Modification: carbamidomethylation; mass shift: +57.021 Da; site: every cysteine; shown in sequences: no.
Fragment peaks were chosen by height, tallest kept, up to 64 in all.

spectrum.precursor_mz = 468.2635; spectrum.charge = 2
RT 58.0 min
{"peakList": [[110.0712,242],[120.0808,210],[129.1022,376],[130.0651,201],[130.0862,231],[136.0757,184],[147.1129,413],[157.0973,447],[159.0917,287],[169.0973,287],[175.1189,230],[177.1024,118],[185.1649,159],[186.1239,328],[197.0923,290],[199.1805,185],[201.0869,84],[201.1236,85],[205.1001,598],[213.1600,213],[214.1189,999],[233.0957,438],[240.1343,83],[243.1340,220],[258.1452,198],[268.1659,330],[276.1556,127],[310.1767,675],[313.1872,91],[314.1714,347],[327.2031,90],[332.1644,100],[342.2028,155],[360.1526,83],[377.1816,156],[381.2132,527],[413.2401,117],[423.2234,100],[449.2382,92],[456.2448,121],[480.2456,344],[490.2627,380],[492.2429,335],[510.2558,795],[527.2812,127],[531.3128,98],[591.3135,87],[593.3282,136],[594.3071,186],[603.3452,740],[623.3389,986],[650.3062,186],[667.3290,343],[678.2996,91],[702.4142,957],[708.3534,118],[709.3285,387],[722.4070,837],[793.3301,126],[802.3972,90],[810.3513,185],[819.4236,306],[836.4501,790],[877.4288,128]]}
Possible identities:
  VNVLEAYK [very high]
PTMs: none
Formula: C43H70N10O13
Theoretical neutral mass: 934.5124 Da
Mass error: +0.1 ppm
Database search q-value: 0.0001
Protein: Serpin domain-containing protein (g.38630, A0A1B6G556)
Residues whose order the peaks leave open: none
Peak assignments:
214.1189: b2
623.3389: y5
722.4070: y6
510.2558: y4
836.4501: y7
310.1767: y2
381.2132: y3
147.1129: y1
129.1022: y1-H2O
314.1714: internal LEA
492.2429: y4-H2O
186.1239: a2
819.4236: y7-NH3
197.0923: b2-NH3
130.0862: y1-NH3
243.1340: internal LE
213.1600: internal VL
136.0757: immonium Y
185.1649: internal VL-CO
342.2028: internal VLE
456.2448: internal NVLE
413.2401: internal VLEA
313.1872: b3
327.2031: internal NVL
201.0869: internal EA
Probably co-isolated: HKENWDIGFEK, 3+, precursor 468.23. Ions: y2 276.1556, y3 423.2234, y4 480.2456, y5 593.3282, y6 708.3534, b6 810.3513

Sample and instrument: Experimental condition: organism: Cuerna striata; material: spermatostyles (pooled from several males); extract: SDS-PAGE gel slice, in-gel tryptic digest; fraction: gel slice 3. Proteins were digested with trypsin. What were the spectra measured on? Orbitrap Fusion Lumos.